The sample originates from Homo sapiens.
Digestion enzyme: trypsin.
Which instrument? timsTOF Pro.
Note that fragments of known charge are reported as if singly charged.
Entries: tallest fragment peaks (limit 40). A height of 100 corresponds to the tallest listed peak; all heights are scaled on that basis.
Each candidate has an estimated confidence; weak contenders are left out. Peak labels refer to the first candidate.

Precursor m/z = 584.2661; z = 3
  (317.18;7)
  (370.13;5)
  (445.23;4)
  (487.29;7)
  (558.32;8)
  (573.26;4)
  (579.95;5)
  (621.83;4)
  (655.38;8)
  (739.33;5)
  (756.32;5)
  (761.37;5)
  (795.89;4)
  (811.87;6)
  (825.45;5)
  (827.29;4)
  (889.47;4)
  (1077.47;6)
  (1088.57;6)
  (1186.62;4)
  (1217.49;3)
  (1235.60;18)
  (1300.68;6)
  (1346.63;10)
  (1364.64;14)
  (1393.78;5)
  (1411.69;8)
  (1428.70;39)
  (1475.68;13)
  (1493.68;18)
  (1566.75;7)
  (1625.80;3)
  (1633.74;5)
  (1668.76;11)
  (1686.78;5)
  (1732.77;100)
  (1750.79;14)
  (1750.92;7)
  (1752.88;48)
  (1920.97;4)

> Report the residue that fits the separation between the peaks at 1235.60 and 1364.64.
The residue mass of glutamate (E) is 129.04, which matches the gap of 129.04.

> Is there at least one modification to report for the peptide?
Yes. The peptide carries the following: oxidation on M5.

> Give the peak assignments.
1235.60 y10; 1493.68 y12; 1364.64 y11; 1750.79 precursor; 1475.68 y12-H2O; 1346.63 y11-H2O; 811.87 y13^2; 1088.57 y9; 370.13 b3-NH3; 761.37 y6; 889.47 y7; 445.23 y7^2

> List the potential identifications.
QEEEM[Oxidation]QAKEDELQK (confident, 99%)

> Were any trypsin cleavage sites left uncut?
It contains 1, located after K8.